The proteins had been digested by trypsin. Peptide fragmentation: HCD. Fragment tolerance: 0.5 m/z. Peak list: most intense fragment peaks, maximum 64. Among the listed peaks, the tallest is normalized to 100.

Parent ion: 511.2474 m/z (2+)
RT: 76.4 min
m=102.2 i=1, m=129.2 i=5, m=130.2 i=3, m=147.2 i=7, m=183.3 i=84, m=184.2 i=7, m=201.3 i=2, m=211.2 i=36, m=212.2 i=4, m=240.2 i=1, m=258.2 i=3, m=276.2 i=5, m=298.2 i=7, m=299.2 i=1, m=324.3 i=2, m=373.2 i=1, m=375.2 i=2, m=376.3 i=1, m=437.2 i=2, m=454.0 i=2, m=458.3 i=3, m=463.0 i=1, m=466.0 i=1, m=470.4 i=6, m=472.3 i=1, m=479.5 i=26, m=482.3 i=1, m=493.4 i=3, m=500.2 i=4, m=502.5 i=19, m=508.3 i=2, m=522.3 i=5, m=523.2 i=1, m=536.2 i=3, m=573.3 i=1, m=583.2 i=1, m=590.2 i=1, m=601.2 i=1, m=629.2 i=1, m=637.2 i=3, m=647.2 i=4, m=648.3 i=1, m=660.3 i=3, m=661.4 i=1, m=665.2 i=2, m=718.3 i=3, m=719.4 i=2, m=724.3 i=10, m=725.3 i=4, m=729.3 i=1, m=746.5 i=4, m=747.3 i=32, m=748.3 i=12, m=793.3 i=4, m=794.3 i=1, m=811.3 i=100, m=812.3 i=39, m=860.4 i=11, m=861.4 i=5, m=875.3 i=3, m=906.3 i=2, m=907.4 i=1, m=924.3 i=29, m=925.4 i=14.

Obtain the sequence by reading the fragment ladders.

Precursor m/z 511.2474 at 2+ works out to 1020.480 Da neutral mass.

y series, read from the C-terminus, beginning at water plus a proton (19.018):
y1 147.2: +128.2 = K/Q
y2 276.2: +129.0 = E
y3 375.2: +99.0 = V
y4 522.3: +147.1 = maybe F, or M(+15.99)
y5 637.2: +114.9 = D
y6 724.3: +87.1 = S
y7 811.3: +87.0 = S
y8 924.3: +113.0 = L/I
Last y ion to MH+: 97.2 = P

b series | from N-terminus | start H+ (1.007):
b2 211.2: +210.2 = a gap, perhaps L/I + P
b3 298.2: +87.0 = S
b5 500.2: +202.0 = a gap, perhaps A + M, or D + S, or T + T
b6 647.2: +147.0 = maybe F, or M(+15.99)
b7 746.5: +99.3 = V
b8 875.3: +128.8 = E
From the end of the b ladder to the whole peptide (MH+, less water): 128.2 = K/Q

Together the steps give PLSSD(147.0 Da)VE(K/Q), with each open stretch written as its mass. Any L could be I.

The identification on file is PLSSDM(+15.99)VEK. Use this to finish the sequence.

M(+15.99) accounts for the 147.0 gap (calc. 147.035).
Whole peptide: calculated 1020.480 Da, measured 1020.480.

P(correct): 99%
Fragment ions:
147.2: y1
276.2: y2
375.2: y3
522.3: y4
637.2: y5
724.3: y6
811.3: y7
924.3: y8
211.2: b2
298.2: b3
500.2: b5
647.2: b6
746.5: b7
875.3: b8
129.2: y1-18
258.2: y2-18
793.3: y7-18
906.3: y8-18
183.3: a2
718.3: a7
502.5: precursor-18^2+
523.2: y4 M+1
648.3: b6 M+1
725.3: y6 M+1
812.3: y7 M+1
907.4: y8-18 M+1
925.4: y8 M+1